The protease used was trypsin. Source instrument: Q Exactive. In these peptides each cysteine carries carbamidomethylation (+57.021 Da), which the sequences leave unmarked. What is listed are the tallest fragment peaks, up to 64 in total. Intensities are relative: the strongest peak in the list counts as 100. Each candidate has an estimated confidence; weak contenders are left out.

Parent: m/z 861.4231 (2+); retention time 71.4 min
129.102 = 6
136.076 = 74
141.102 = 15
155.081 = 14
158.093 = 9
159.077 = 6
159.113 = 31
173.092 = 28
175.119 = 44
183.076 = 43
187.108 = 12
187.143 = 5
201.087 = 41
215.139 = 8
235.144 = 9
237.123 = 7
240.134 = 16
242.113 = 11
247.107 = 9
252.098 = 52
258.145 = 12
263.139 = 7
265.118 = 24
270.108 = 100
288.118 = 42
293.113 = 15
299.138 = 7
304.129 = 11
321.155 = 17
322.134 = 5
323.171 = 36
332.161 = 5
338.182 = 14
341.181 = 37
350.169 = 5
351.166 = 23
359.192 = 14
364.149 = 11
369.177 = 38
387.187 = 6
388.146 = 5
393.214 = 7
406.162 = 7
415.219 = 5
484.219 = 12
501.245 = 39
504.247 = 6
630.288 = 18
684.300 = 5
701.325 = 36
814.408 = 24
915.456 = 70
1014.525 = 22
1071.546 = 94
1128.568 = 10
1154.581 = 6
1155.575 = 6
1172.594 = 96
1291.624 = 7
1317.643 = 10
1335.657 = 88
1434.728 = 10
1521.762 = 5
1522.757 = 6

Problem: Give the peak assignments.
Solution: Y immonium at 136.076, y1-17 at 158.093, int. AS at 159.077, int. SV-28 at 159.113, a2 at 173.092, y1 at 175.119, b2-18 at 183.076, int. SV at 187.108, int. TL-28 at 187.143, b2 at 201.087, int. TL at 215.139, int. VY-28 at 235.144, int. YT-28 at 237.123, int. ASV-18 at 240.134, int. YT-18 at 247.107, int. ASV at 258.145, int. VY at 263.139, int. YT at 265.118, b3-18 at 270.108, b3 at 288.118, int. EY at 293.113, y2-17 at 321.155, int. SVY-18 at 332.161, y2 at 338.182, int. SVY at 350.169, a4 at 359.192, int. AEY at 364.149, b4-18 at 369.177, b4 at 387.187, int. TLAE at 415.219, y3-17 at 484.219, y3 at 501.245, y4 at 630.288, y5-17 at 684.300, y5 at 701.325, y6 at 814.408, y7 at 915.456, y8 at 1014.525, y9 at 1071.546, y10-18 at 1154.581, y10-17 at 1155.575, y10 at 1172.594, y11-18 at 1317.643, y11 at 1335.657, y12 at 1434.728, y13 at 1521.762, y13 13C at 1522.757

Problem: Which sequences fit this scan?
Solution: EASVYTGVTLAEYYR
Match confidence: very high